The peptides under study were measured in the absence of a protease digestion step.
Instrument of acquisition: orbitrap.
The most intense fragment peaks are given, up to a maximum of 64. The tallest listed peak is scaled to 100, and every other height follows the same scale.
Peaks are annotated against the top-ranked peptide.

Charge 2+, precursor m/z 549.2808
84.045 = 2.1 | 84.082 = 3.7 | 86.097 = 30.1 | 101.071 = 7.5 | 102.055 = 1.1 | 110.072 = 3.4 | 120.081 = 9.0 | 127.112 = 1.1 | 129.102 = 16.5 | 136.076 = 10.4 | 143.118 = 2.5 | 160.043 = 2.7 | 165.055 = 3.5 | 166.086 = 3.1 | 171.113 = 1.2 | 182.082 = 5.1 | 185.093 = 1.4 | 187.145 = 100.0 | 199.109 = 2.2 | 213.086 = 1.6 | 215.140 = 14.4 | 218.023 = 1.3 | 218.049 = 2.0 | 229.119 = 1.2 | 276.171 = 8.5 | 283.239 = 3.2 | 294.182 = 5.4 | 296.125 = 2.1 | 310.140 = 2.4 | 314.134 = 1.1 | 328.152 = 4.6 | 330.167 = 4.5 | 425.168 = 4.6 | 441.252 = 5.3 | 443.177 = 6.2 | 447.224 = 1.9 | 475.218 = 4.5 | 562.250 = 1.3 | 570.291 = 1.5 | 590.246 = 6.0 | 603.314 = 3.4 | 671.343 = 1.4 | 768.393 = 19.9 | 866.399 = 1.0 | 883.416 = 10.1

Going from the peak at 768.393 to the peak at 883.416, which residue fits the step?
A difference of 115.023 is observed; it matches aspartate (D), residue mass 115.027.

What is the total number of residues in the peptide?
Residue count: 9.

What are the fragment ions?
166.086	y1 +F
294.182	y2 +K
441.252	y3 +F
570.291	y4 +E
671.343	y5 +T
768.393	y6 +P
883.416	y7 +D
215.140	b2 +TI
330.167	b3 +D
276.171	y2-H2O
866.399	y7-NH3
187.145	a2
171.113	PT-CO internal
185.093	DP-CO internal
199.109	PT internal
213.086	DP internal
229.119	ID internal
296.125	DPT-H2O internal
310.140	PTE-H2O internal
314.134	DPT internal
328.152	PTE internal
443.177	DPTE internal
475.218	PTEF internal
603.314	PTEFK internal
84.045	imm E-H2O
84.082	imm K-NH3
86.097	imm L/I
102.055	imm E
120.081	imm F

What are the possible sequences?
TIDPTEFKF (confidence 99%)

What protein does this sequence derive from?
Coatomer subunit alpha (COPA, P53621), residues 591 to 599.

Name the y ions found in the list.
y1, y2, y3, y4, y5, y6 and y7.